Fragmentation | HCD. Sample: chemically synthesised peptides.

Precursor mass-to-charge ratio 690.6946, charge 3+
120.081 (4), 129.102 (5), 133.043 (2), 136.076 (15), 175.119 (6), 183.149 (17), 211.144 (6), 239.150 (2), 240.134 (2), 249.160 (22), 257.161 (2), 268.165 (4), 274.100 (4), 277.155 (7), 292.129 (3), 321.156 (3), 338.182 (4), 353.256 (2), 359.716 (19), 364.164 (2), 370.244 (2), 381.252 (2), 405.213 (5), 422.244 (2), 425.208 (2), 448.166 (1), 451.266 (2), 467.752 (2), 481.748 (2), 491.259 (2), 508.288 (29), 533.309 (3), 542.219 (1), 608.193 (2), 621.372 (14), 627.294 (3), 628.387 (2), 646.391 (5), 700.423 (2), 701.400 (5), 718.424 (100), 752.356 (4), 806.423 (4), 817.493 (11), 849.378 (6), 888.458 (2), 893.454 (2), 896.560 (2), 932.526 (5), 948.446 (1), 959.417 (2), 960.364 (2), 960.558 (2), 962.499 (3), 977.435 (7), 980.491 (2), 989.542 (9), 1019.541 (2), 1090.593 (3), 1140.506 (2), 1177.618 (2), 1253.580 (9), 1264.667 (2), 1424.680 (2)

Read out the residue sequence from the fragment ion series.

A neutral mass of 2069.062 Da follows from the precursor at m/z 690.6946 with charge 3+.

y ions: C-terminus first, starting mass water plus a proton (19.018):
y1 175.119: +156.101 = R
y2 338.182: +163.063 = Y
y3 451.266: +113.084 = L/I
y4 508.288: +57.022 = G
y5 621.372: +113.084 = L/I
y6 718.424: +97.052 = P
y7 817.493: +99.069 = V
y8 932.526: +115.033 = D
y9 989.542: +57.016 = G
y10 1090.593: +101.051 = T
y11 1177.618: +87.025 = S
y13 1424.680: +247.062 = perhaps C(+57.02) + S (order unknown)
The last y ion falls 645.39 short of MH+, which corresponds to a gap of unknown composition

b ladder, read from the N-terminal end, beginning with a proton (1.007):
b2 277.155: +276.148 = perhaps L/I + Y (order unknown)
b3 405.213: +128.058 = Q
b4 533.309: +128.096 = K
b5 646.391: +113.082 = L/I
b6 806.423: +160.032 = C(+57.02)
b7 893.454: +87.031 = S
b8 980.491: +87.037 = S
b? 1253.580: +273.089 = a gap of unknown composition

The steps fix (276.148 Da)QKLC(+57.02)SSTGDVPLGLYR, where a mass stands for residues that they leave open. L = Leu or Ile.

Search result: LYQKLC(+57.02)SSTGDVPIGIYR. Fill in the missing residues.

The gap of 276.148 is LY, calculated 276.147.
Its calculated mass is 2069.062 Da, and the precursor gives 2069.062.

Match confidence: high, 99%
Explained peaks:
- 718.42: y6
- 508.29: y4
- 249.16: a2
- 359.72: y6²⁺
- 183.15: int PI-CO
- 136.08: imm. Y
- 621.37: y5
- 817.49: y7
- 989.54: y9
- 1253.58: b11
- 277.16: b2
- 175.12: y1
- 211.14: int PI
- 646.39: b5
- 932.53: y8
- 701.40: y6-NH3
- 405.21: b3
- 806.42: b6
- 338.18: y2
- 268.17: int PIG
- 1090.59: y10
- 321.16: y2-NH3
- 292.13: int YQ
- 533.31: b4
- 627.29: b11²⁺
- 893.45: b7
- 381.25: int PIGI
- 451.27: y3
- 628.39: b5-H2O
- 257.16: int QK
- 133.04: imm. C(cam)
- 370.24: int QKL
- 491.26: y4-NH3
- 1424.68: y13
- 888.46: y16-H2O²⁺
- 1177.62: y11
- 980.49: b8